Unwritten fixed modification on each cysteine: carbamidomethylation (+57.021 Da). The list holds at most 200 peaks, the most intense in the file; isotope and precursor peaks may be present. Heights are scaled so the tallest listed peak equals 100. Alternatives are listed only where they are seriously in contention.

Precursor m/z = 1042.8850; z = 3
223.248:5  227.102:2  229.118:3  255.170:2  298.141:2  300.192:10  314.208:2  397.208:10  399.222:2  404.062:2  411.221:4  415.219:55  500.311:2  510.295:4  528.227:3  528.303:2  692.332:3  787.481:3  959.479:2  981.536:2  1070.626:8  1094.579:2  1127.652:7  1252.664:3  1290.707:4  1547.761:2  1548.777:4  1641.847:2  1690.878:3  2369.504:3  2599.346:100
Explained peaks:
692.332	y6
959.479	y9 +PAV
2599.346	y25
300.192	b3 +SVL
415.219	b4 +D
528.303	b5 +I
397.208	b4-H2O
510.295	b5-H2O
500.311	a5
227.102	internal PE
229.118	internal LD
399.222	internal VDLA
528.227	internal PESVD
Putative peptide: SVLDIPESVDLAVVAAPSRFTPAVMEEVGK, probability 0.60 or another sequence or form, probability 0.40
Neutral mass: 3125.633 Da

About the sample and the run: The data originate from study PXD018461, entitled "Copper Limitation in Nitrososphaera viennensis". The specimen is from Nitrososphaera viennensis EN76. Recorded for this sample: strain: EN76; material: cells; treatment: copper limitation (TETA chelator); time: 13 days; extract: TRIzol protein extract. The proteins had been digested by trypsin. MS used: Q Exactive Plus. Where isotope peaks gave a fragment's charge, it was converted to its singly charged m/z.